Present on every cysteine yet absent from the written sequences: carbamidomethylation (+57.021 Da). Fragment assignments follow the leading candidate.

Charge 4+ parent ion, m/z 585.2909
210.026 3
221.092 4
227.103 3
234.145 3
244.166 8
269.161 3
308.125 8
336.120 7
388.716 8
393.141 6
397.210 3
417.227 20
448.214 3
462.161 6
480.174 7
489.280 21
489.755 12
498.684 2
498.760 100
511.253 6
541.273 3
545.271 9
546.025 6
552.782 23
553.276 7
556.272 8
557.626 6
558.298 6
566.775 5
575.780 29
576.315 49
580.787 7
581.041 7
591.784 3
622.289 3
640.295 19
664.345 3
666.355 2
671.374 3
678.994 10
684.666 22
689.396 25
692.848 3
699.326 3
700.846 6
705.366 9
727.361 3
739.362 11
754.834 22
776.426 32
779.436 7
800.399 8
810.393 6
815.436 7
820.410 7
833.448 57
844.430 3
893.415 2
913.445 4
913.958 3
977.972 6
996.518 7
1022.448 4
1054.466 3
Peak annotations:
234.145 y2
397.210 y3
511.253 y4
640.295 y5
739.362 y6
810.393 y7
1054.466 y9
591.784 y10^2
705.366 y12^2
820.410 y14^2
913.445 y16^2
977.972 y17^2
684.666 y18^3
727.361 y19^3
699.326 b7
800.399 b15^2
622.289 y5-18
269.161 b3-18
580.787 precursor-18^4
581.041 precursor-17^4
Proposed sequence: GTKPEGETEVKKDEAVENYSK
Est. probability: 99%
Competing matches: none
Error: +0.4 ppm
Cleavages seen: 14 of 20
Neutral mass: 2337.134 Da
Order taken from the database: G1-T2, G6-E7, T8-E9, V10-K11, D13-E14, S20-K21

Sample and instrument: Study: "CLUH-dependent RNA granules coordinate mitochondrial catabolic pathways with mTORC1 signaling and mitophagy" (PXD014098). Source species: Mus musculus. Recorded for this sample: material: primary hepatocytes; genotype: liver-specific Cluh knockout. Protease: trypsin. Instrument: Q Exactive; fragmentation: HCD.